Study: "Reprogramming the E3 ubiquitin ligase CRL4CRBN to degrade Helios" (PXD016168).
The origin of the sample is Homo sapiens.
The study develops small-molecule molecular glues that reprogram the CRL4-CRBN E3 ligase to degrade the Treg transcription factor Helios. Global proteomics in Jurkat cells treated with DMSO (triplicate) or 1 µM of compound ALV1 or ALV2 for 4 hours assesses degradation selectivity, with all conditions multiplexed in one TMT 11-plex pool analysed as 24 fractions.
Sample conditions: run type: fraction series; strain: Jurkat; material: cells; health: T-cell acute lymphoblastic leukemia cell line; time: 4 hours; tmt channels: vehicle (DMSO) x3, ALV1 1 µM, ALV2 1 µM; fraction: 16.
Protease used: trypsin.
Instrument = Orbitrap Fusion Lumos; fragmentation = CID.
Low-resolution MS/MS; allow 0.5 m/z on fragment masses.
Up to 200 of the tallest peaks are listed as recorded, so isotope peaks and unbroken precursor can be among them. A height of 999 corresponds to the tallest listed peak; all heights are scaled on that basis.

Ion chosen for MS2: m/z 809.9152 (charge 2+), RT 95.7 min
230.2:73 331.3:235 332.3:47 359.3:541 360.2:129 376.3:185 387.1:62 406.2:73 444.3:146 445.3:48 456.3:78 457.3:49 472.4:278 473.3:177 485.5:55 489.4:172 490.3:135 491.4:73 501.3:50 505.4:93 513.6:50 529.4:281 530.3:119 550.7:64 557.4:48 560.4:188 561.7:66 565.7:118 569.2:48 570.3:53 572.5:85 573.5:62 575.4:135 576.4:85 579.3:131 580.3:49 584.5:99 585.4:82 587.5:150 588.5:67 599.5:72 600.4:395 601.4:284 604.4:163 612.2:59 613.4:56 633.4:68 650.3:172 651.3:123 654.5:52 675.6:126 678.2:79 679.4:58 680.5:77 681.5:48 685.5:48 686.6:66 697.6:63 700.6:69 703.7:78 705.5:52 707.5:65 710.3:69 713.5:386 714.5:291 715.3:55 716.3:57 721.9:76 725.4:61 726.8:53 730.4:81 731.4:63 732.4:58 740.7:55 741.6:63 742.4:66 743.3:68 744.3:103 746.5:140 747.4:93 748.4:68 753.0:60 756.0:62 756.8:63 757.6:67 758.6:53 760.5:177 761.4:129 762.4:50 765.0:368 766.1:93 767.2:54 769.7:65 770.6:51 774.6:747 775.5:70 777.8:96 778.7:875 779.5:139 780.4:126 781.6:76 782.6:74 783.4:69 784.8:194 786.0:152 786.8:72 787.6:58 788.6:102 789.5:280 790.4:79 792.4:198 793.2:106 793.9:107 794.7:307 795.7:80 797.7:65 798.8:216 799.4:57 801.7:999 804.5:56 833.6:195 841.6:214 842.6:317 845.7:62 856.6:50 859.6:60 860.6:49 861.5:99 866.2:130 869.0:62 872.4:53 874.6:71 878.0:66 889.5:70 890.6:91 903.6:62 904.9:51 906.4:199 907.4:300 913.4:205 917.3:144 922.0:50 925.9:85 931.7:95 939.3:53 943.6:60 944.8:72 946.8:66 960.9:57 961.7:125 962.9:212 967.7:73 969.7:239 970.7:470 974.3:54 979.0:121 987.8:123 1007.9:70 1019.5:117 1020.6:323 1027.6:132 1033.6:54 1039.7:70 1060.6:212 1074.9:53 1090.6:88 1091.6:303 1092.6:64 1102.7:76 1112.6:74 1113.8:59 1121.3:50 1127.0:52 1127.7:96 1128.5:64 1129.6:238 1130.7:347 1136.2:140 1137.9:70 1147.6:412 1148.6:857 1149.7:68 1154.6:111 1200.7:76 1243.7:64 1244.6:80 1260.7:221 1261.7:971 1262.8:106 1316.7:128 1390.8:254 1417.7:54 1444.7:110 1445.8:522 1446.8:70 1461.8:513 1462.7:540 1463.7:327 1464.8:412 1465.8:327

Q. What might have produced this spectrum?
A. {"[+229.1629]-ELGALQQC[+57.0215]WER": "99%"}

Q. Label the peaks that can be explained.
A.
mz,ion
359.3,b1
1147.6,y9
600.4,b4
713.5,b5
529.4,b3
472.4,b2
969.7,b7
1129.6,b8 or y9-H2O
331.3,a1
1260.7,y10
841.6,b6
906.4,y6
650.3,y4
444.3,a2
360.2,b1 isotope
530.3,b3 isotope
1019.5,y7
1444.7,b10
1090.6,y8
572.5,a4
501.3,a3

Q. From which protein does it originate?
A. Tubulin epsilon and delta complex protein 1 (TEDC1, Q86SX3), residues 410 to 420.

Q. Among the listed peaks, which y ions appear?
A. y4, y6, y7, y8, y9 and y10.